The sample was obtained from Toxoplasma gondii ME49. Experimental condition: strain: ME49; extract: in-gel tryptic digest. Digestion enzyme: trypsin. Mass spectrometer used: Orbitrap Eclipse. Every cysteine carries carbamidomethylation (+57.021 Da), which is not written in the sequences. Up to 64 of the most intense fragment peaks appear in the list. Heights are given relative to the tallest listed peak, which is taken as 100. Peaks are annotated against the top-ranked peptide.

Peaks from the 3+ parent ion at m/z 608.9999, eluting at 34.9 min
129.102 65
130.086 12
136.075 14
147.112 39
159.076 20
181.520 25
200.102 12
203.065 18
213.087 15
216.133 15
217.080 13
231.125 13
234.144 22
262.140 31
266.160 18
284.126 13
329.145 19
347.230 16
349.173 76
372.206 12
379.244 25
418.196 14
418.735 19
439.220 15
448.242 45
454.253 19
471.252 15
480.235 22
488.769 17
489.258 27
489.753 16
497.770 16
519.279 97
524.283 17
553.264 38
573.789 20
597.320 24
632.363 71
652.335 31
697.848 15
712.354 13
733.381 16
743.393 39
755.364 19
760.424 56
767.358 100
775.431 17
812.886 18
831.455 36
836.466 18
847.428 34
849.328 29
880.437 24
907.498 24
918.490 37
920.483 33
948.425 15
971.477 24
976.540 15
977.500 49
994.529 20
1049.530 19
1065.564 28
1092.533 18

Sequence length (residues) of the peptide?
17 residues long.

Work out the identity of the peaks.
y(1) +K = 147.11, y(2) +D = 262.14, y(3) +S = 349.17, y(4) +V = 448.24, y(5) +A = 519.28, y(6) +L = 632.36, y(7) +Q = 760.42, y(8) +A = 831.46, y(9) +S = 918.49, b(2) +KH = 266.16, b(3) +L = 379.24, b(7) = 836.47, b(7)²⁺ = 418.74, b(8) +A = 907.50, b(8)²⁺ = 454.25, b(9) +S = 994.53, b(9)²⁺ = 497.77, b(10) +A = 1065.56, b(11)²⁺ +Q = 597.32, y(1)-H2O = 129.10, y(1)-NH3 = 130.09, y(7)-NH3 = 743.39, y(7)-NH3²⁺ = 372.21, b(9)-NH3 = 977.50, b(9)-H2O²⁺ = 488.77, b(9)-NH3²⁺ = 489.26, b(10)-H2O²⁺ = 524.28, internal-AS = 159.08, internal-AQ = 200.10, internal-SD = 203.07, internal-TD = 217.08

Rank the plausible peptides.
1) KHLLQTDASAQLAVSDK - 0.99